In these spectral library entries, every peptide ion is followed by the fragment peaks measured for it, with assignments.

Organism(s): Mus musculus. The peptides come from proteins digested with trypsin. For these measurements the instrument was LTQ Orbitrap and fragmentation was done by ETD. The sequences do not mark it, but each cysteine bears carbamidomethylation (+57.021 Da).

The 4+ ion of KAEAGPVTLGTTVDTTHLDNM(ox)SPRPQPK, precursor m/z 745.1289
146.1287;8.0 c1
148.2821;12.5
148.2849;25.0
148.2885;15.2
148.2914;14.5
148.2944;6.9
165.5835;17.9
165.6393;21.1
165.6436;7.9
165.6949;18.0
165.7508;8.9
178.2795;62.3
346.2086;13.1 c3
356.2052;14.8 z3
417.2454;100.0 c4
417.2602;7.2
670.3878;51.3 c7
710.8503;7.4
771.4353;15.5 c8
811.3966;11.6 z14(2+)
868.9098;18.3 z15(2+)
876.9204;8.5
884.5190;9.0 c9
918.9467;7.0
941.5408;27.5 c10
968.9713;7.4 z17(2+)
969.4706;29.0
973.4993;15.6
1019.4920;22.7 z18(2+)
1028.0022;11.1
1042.5884;20.5 c11
1048.5045;16.4
1104.5386;11.0 z20(2+)
1105.0441;18.3 z20(2+)+i
1113.0547;7.0
1117.0585;8.0
1117.4742;10.7
1117.5427;9.5
1117.9626;22.9
1118.4656;39.3
1118.5100;8.7
1155.0675;36.2 z21(2+)
1204.6007;11.5 z22(2+)
1241.6044;6.8
1241.9161;9.1
1242.5785;7.2
1242.7032;9.6 c13
1242.8966;10.5
1281.6392;57.6 z24(2+)
1303.6986;7.2
1312.1541;7.8 c25(2+)
1312.6599;21.3 c25(2+)+i
1317.1595;9.8 z25(2+)
1317.6606;20.8 z25(2+)+i
1357.7294;10.6 c14
1358.7321;14.4 c14+i
1381.6797;7.0 z26(2+)
1417.6998;19.3
1424.7141;13.5 c27(2+)
1459.2439;6.7
1460.2566;8.0
1592.3070;7.7
1863.8506;10.1
1937.9437;7.4 z17+1
Probability: 0.99

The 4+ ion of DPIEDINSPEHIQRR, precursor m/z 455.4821
159.1001;53.4 z1
178.2773;9.1
222.1333;5.3 z3(2+)
230.1133;16.6 c2
278.6753;25.6 z4(2+)
286.6847;13.8
315.2010;23.5 z2
343.1972;38.7 c3
347.2047;100.0 z5(2+)
355.2141;10.8
411.7259;26.2 z6(2+)
443.2594;13.9 z3
472.2396;70.1 c4
503.7682;22.0 z8(2+)
511.7776;5.9
543.2532;5.2
556.3434;13.2 z4
560.7895;29.3 z9(2+)
568.7985;4.3
569.3002;4.6
587.2663;15.2 c5
587.3029;14.9
617.3312;20.0 z10(2+)
621.7960;5.0
625.3403;6.9
632.7933;12.6 c11(2+)
652.8481;4.3
669.8427;5.0
674.8446;78.8 z11(2+)
680.3501;4.3
680.8527;4.6
682.8114;15.8
683.8124;22.4
689.3349;16.0 c12(2+)
694.4095;27.9 z5+1
700.3502;25.9 c6
739.3658;46.9 z12(2+)
753.3640;25.9 c13(2+)
761.8730;5.0
795.9077;23.8 z13(2+)
804.4193;4.9
814.3923;14.4 c7
823.4523;8.3 z6+1
831.4142;91.7 c14(2+)
879.9441;5.3
880.9398;30.1
998.4767;14.7 c9
1007.5357;7.2 z8+1
1083.5050;7.2
1121.5754;7.3 z9+1
1127.5192;69.9 c10
1220.5651;7.4
1234.6619;5.1 z10+1
1264.5775;18.9 c11
1349.6884;20.8 z11+1
1367.6266;4.6
1378.6686;4.5
1478.7286;14.1 z12+1
1506.7229;5.1
1591.8152;7.1 z13+1
1645.8005;4.7
1661.8171;6.2 c14
1662.8262;15.2
1761.8804;9.3
Probability: 0.99

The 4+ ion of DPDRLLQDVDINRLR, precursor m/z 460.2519
159.1002;50.4 z1
230.1134;24.8 c2
271.6677;15.6 z4(2+)
272.1842;35.4 z2
328.2097;11.0 z5(2+)
345.1404;22.3 c3
385.7232;84.5 z6(2+)
428.2853;13.9 z3
429.2930;18.7 z3+1
434.2616;11.6
435.2575;23.9 z7(2+)
457.2281;17.1
492.7709;47.0 z8(2+)
500.7801;11.5
501.2415;61.5 c4
535.2858;13.8 c9(2+)
543.3359;9.7 z4+1
556.8002;25.3 z9(2+)
558.6633;8.3
564.8100;8.6
593.6629;49.7
621.3524;11.8
654.8801;10.9
661.8113;42.0
669.8840;62.8 z11(2+)
677.3976;9.6
677.8935;22.4
681.3234;11.3
682.8805;23.7
689.3727;8.8
689.8341;13.0
691.3928;42.1
706.3619;13.0 c12(2+)
727.4095;26.3 c6
747.9348;22.8 z12(2+)
748.4371;24.2 z12(2+)+i
755.9435;8.1
771.4467;42.4 z6+1
784.4126;45.3 c13(2+)
805.4482;32.1 z13(2+)
811.4543;8.2
837.4914;10.7
840.9548;95.9 c14(2+)
855.4681;50.1 c7
870.5157;9.7 z7+1
876.0187;8.3
888.9888;8.4
889.4836;16.5
890.4834;82.8
970.4942;21.3 c8
984.5339;8.9 z8
985.5409;22.0 z8+1
1069.5632;100.0 c9
1113.5997;10.7 z9+1
1184.5901;10.5 c10
1226.6838;11.1 z10+1
1297.6732;18.9 c11
1339.7681;26.1 z11+1
1382.7812;9.0
1411.7164;23.2 c12
1495.8666;8.9 z12+1
1681.9065;11.2
1779.9580;8.9
1780.9603;18.8
Probability: 0.99